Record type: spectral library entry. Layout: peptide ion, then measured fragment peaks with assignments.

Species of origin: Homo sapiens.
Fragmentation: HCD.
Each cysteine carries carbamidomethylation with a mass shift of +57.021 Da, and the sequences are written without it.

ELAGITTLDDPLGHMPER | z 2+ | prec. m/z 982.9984
[143.119,4]
[175.121,11] = y1
[185.094,3]
[197.131,4]
[215.141,16] = a2
[242.153,4] = LAG internal
[243.136,5] = b2
[268.167,5] = PLG internal
[272.162,4] = GIT internal
[296.164,18] = b3-H2O
[311.201,5]
[325.192,7]
[326.173,3] = DPL internal
[343.201,5] = a4
[353.186,15] = b4-H2O
[371.197,15] = b4
[401.218,39] = y3
[438.275,11]
[439.264,3]
[454.235,3]
[456.287,4] = a5
[466.272,3] = b5-H2O
[484.282,4] = b5
[532.260,23] = y4
[567.317,9] = b6-H2O
[577.776,3]
[632.345,3]
[650.360,5]
[669.320,9] = y5
[726.344,22] = y6
[745.874,3]
[936.481,100] = y8
[991.478,3]
[1051.514,19] = y9
[1166.556,21]
[1167.543,8]
[1279.620,10] = y11
[1380.676,12] = y12
[1381.654,8]
[1481.722,25] = y13
Probability correct: 99%

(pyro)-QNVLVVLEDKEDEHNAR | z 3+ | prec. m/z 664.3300
[129.102,5]
[171.149,17] = VV-CO internal
[175.119,10] = y1
[185.165,12] = VL-CO internal
[199.144,5] = VV internal
[199.181,40]
[213.160,6] = VL internal
[215.139,4]
[227.175,27]
[246.156,4] = y2
[297.156,37] = a3
[325.151,78] = b3
[410.240,30] = a4
[438.234,100] = b4
[497.260,11] = y4
[509.311,13] = a5
[532.307,4]
[537.305,42] = b5
[557.246,4] = y9++
[582.316,4]
[603.344,5]
[612.771,4] = y10-H2O++
[621.768,5] = y10++
[626.303,16] = y5
[636.375,5] = b6
[674.388,5]
[678.311,30] = y11++
[727.849,48] = y12++
[728.347,48] = y12++ iso1
[741.329,5] = y6
[777.384,19] = y13++
[777.882,22] = y13++ iso1
[833.939,4]
[834.425,5]
[846.365,4]
[870.374,11] = y7
[883.919,4]
[895.931,4]
[901.461,4]
[917.933,11]
Probability correct: 99%

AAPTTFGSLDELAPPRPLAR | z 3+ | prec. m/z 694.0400
[110.072,6]
[120.081,24] = imm(F)
[129.102,12]
[136.076,15]
[145.097,5]
[147.113,5]
[159.092,14]
[171.113,24] = PT-CO internal
[173.092,5]
[175.119,18] = y1
[181.097,14] = PT-H2O internal
[199.108,33] = PT internal
[221.128,13]
[255.019,11]
[264.134,6]
[282.144,28]
[284.009,19]
[313.025,28]
[345.164,12]
[403.753,12] = y7++
[439.273,5] = y8++
[454.978,7]
[495.813,13] = y9++
[496.989,15]
[560.337,31] = y10++
[592.268,5]
[617.848,13] = y11++
[635.015,12]
[646.688,42] = y18+++
[652.291,7]
[674.391,6] = y12++
[689.324,11]
[717.904,29] = y13++
[746.417,92] = y14++
[789.466,18] = y7-NH3
[819.951,95] = y15++
[870.477,100] = y16++
[921.000,46] = y17++
[925.999,23]
[969.523,23] = y18++
Probability correct: 90%